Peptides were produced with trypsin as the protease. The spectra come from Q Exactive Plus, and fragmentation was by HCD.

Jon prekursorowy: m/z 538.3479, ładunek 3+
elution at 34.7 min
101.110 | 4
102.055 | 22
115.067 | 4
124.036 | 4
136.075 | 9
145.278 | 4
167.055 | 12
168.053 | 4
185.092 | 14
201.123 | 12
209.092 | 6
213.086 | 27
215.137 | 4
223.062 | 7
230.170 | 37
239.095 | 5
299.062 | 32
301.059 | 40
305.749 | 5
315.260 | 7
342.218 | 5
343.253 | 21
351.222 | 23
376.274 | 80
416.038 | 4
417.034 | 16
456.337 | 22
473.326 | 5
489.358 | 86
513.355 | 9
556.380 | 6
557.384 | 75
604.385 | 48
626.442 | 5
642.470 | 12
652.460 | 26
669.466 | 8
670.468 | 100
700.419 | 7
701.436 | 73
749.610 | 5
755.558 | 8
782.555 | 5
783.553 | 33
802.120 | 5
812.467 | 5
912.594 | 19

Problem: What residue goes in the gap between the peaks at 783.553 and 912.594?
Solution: The distance between the peaks is 129.041, which fits the residue mass of glutamate (E), 129.043.

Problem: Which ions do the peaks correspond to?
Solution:
* 376.274 = y1+ +K(tmt)
* 489.358 = y2+ +I
* 604.385 = y3+ +D
* 701.436 = y4+ +P
* 351.222 = y4++
* 343.253 = b1+ +(tmt)-I
* 456.337 = b2+ +L
* 557.384 = b3+ +T
* 670.468 = b4+ +L
* 783.553 = b5+ +I
* 912.594 = b6+ +E
* 342.218 = y4-H2O++
* 812.467 = y5-H2O+
* 652.460 = b4-H2O+
* 315.260 = a1+
* 642.470 = a4+
* 755.558 = a5+
* 185.092 = internal PD-CO
* 213.086 = internal PD
* 215.137 = internal LT
* 102.055 = imm E
* 230.170 = cleaved tag

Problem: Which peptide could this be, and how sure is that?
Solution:
- (tmt)-ILTLIEPDIK(tmt) [99%]

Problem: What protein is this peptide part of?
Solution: AHNAK nucleoprotein 2 (AHNAK2, A0A8V0ZIT5), residues 6316 to 6325.